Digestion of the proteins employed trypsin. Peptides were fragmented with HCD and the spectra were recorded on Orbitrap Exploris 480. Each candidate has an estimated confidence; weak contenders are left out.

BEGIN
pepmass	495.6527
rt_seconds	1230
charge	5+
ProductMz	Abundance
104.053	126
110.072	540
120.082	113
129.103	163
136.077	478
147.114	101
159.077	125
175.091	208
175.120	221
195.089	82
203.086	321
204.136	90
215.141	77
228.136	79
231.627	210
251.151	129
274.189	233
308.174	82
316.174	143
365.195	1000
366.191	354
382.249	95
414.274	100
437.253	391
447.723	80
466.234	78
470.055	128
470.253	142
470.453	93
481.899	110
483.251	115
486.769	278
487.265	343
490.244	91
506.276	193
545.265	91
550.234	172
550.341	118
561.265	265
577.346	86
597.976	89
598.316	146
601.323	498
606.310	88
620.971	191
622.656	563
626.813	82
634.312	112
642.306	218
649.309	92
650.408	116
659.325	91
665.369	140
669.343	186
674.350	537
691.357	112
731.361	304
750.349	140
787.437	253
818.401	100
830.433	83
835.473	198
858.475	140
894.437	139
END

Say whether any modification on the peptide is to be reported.
Yes, oxidation on M6 and oxidation on M8.

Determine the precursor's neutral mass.
2473.227 Da, obtained as 5 × (m/z − 1.00728).

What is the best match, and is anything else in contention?
* HGLGPM(ox)PM(ox)RDQLHHGLDLYVR (very strong, 99%)

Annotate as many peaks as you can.
imm. M	104.053
imm. H	110.072
imm. Y	136.077
y(1)	175.120
b(2)	195.089
internal GLG	228.136
b(5)^2	231.627
y(2)	274.189
b(3)	308.174
b(4)	365.195
y(3)	437.253
y(8)^2	486.769
y(4)	550.341
y(15)^3	622.656
b(17)^3	642.306
y(5)	665.369
y(7)	835.473
Likely interfering peptide: HLPSAYSPDDLSGK, 3+, precursor 496.25. Ions: y(1) 147.114, y(2) 204.136, b(2) 251.151, b(5) 506.276, y(6) 634.312, b(6) 669.343, y(7) 731.361